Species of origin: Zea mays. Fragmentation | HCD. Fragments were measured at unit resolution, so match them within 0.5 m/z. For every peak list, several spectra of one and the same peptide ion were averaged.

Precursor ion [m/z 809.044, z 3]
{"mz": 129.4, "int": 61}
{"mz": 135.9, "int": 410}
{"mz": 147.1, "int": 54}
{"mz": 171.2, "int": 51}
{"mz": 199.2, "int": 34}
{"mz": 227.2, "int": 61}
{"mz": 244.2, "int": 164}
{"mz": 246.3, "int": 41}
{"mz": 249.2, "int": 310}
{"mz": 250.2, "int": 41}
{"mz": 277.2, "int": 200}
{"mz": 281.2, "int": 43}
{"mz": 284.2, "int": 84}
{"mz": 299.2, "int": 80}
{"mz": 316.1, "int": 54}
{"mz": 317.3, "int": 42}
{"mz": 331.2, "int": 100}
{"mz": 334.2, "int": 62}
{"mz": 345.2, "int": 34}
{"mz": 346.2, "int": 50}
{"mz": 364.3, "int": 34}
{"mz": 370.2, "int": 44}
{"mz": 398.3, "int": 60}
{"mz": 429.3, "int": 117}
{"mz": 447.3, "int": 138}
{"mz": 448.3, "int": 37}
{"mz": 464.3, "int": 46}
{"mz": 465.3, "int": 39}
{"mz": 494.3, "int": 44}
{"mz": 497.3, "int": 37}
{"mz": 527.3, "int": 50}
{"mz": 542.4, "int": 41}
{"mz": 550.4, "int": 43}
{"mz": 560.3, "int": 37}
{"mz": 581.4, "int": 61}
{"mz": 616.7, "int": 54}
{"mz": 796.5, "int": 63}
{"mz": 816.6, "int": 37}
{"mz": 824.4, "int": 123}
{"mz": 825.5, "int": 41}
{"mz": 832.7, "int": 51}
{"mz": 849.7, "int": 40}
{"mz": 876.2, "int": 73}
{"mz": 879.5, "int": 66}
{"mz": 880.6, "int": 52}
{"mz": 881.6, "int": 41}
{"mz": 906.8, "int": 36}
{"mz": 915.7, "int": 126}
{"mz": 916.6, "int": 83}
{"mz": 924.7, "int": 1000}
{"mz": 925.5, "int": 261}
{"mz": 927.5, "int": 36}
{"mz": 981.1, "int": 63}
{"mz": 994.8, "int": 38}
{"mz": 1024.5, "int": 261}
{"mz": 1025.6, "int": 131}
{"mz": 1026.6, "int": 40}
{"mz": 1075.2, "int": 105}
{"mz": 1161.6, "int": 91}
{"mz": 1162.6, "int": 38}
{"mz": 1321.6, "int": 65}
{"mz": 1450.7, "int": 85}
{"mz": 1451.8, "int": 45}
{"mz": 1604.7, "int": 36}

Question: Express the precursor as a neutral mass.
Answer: From (m/z − 1.00728) × 3 we get 2424.110 Da.

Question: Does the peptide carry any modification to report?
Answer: Yes (carbamidomethylation on C11).

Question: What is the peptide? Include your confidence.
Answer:
#1 LYSTIPSNVEC[+57.0215]HPTNMSYSPK (99%)

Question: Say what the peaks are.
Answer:
- 147.1: y1+
- 244.2: y2+
- 331.2: y3+
- 494.3: y4+
- 927.5: y8+
- 464.3: y8++
- 1024.5: y9+
- 1161.6: y10+
- 1321.6: y11+
- 1450.7: y12+
- 832.7: y14++
- 876.2: y15++
- 924.7: y16++
- 981.1: y17++
- 1075.2: y19++
- 277.2: b2+
- 364.3: b3+
- 465.3: b4+
- 227.2: y2-NH3+
- 915.7: y16-H2O++
- 346.2: b3-H2O+
- 447.3: b4-H2O+
- 560.3: b5-H2O+
- 249.2: a2+
- 550.4: a5+
- 135.9: Y immonium
- 448.3: b4-H2O+ 13C
- 1025.6: y9+ 13C
- 1162.6: y10+ 13C
- 1451.8: y12+ 13C

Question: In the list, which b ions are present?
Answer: b2, b3 and b4.

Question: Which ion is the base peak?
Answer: m/z 924.7 is y16++: the last 16 residues (PSNVECHPTNMSYSPK), charge 2+.

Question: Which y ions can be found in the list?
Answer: y1, y2, y3, y4, y8, y9, y10, y11, y12, y14, y15, y16, y17 and y19.